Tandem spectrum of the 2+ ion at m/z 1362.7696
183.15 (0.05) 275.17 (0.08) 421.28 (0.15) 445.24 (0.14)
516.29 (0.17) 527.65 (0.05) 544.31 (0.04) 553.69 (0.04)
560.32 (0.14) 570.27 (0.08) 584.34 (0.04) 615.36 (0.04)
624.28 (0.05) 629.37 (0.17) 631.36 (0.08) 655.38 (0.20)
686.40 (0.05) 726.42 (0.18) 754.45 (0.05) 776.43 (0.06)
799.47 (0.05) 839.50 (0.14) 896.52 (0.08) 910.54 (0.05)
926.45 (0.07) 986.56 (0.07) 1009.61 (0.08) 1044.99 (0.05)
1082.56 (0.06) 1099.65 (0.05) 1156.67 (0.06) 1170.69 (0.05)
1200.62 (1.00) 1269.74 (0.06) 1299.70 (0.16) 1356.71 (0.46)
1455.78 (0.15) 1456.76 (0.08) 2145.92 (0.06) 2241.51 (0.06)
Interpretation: VAPLPLYAAIFLVGVPGNAMVAWVAGK
Confidence: 90%
Mods: none | Mass error: +0.4 ppm | Explained intensity: 67% | Bond coverage: 11 of 26 | Residues whose order the peaks leave open: V1-Y7, P16-V21, W23-V24, A25-K27
Identified fragments: 275.17 y3, 421.28 PLPL internal, 445.24 PLYA internal, 560.32 y5, 570.27 PGNAMV internal, 584.34 PLPLY internal, 629.37 PLYAAI internal, 631.36 y6, 655.38 PLPLYA internal, 754.45 b7, 896.52 b9, 1009.61 b10, 1156.67 b11, 1200.62 y12, 1299.70 y13, 1356.71 y14, 1455.78 y15

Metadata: In terms of species, the sample is from Homo sapiens. The sample was digested using trypsin. Dissociation method: HCD.